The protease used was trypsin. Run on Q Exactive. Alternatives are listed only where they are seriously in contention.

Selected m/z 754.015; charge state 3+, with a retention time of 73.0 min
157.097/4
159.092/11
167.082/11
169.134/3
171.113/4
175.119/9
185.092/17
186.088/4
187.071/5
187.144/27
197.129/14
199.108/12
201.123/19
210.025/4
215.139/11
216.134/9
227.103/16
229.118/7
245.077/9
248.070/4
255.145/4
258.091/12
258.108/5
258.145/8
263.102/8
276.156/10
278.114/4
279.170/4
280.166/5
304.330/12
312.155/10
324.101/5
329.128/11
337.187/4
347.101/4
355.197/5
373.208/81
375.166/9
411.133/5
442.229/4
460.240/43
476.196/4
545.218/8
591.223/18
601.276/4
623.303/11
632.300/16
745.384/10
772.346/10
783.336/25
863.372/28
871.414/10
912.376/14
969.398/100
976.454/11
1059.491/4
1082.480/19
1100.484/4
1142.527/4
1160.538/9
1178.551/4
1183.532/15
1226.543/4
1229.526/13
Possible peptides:
1. GSKPC(cam)AFDLTTLGEC(cam)YSPEK [near certain, 99%]
Modified residues: carbamidomethylation on C5 and carbamidomethylation on C15 | Theoretical neutral mass: 2259.0188 Da | Bonds covered: 12 of 19 | Observed mass: 2259.023 Da | Order taken from the database: G1-A6, F7-D8, E19-K20
Peak labels: 157.097: internal-SP-28; 167.082: internal-SP-18; 171.113: internal-LG; 185.092: internal-SP; 187.071: internal-GE; 187.144: internal-LT-28; 197.129: internal-LT-18; 199.108: internal-PE-28; 201.123: internal-DL-28; 215.139: internal-LT; 216.134: internal-SK; 227.103: internal-PE; 229.118: internal-DL; 255.145: b3-18; 258.091: internal-PC(cam); 258.145: y2-18; 263.102: internal-FD; 276.156: y2; 312.155: y5(2+); 324.101: internal-C(cam)Y; 329.128: internal-PC(cam)A; 347.101: internal-GEC(cam); 355.197: y3-18; 373.208: y3; 411.133: internal-C(cam)YS; 442.229: y4-18; 460.240: y4; 476.196: y8-18(2+); 591.223: internal-PC(cam)AFD; 601.276: b6; 623.303: y5; 783.336: y6; 863.372: b8; 912.376: y7; 969.398: y8; 976.454: b9; 1059.491: b10-18; 1082.480: y9; 1160.538: b11-18; 1178.551: b11; 1183.532: y10